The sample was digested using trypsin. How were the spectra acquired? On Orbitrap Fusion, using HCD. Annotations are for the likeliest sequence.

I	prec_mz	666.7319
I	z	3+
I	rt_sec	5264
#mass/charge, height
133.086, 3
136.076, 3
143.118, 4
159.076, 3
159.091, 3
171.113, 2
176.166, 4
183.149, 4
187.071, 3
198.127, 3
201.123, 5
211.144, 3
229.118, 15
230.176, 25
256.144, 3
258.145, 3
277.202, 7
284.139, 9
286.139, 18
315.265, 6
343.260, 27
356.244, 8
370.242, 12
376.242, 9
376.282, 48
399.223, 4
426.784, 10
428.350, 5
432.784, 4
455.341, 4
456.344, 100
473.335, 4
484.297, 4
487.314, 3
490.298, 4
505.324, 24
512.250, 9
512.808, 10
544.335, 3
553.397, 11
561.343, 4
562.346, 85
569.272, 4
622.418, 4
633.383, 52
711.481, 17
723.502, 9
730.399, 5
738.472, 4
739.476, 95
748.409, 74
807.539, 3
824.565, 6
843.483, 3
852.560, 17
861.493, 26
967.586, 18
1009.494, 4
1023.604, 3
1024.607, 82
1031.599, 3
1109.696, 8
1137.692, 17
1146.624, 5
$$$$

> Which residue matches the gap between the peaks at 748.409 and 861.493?
Gap: 113.084 | Match: leucine or isoleucine (L/I) | Residue mass: 113.084

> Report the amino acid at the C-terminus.
K, that is, lysine.

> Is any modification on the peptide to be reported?
Yes, modified as follows: a TMT 6/10/11-plex tag on the N-terminus and a TMT 6/10/11-plex tag on K14.

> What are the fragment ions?
143.118	int. GL-CO
159.076	int. DA-CO
159.091	Imm-W
171.113	int. GL
183.149	int. LP-CO
187.071	int. DA
201.123	int. ID-CO
211.144	int. LP
229.118	int. ID
256.144	int. PW-CO
284.139	int. PW
286.139	int. IDG
315.265	a1
343.260	b1
376.282	y1
399.223	int. IDGL
428.350	a2
456.344	b2
487.314	y2-H2O
505.324	y2
544.335	y3-H2O
553.397	b3
562.346	y3
569.272	int. PWIDG
633.383	y4
711.481	a4
730.399	y5-H2O
739.476	b4
748.409	y5
824.565	a5
843.483	y6-H2O
852.560	b5
861.493	y6
967.586	b6
1024.607	b7
1031.599	y8
1109.696	a8
1137.692	b8
1146.624	y9

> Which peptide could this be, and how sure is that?
[TMT6plex]-LLPWIDGLLDAGEK[TMT6plex]
Est. probability: 0.99

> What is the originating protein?
Fructose-bisphosphate aldolase class 2 (fbaA, P0AB72), residues 116 to 129.

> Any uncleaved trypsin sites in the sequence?
No missed cleavages.

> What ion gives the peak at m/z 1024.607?
m/z 1024.607 is assigned as b7, that is, the first 7 residues (LLPWIDG), charge 1+.

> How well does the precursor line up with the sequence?
Compared with the calculated m/z (666.7274), the error amounts to +6.8 ppm.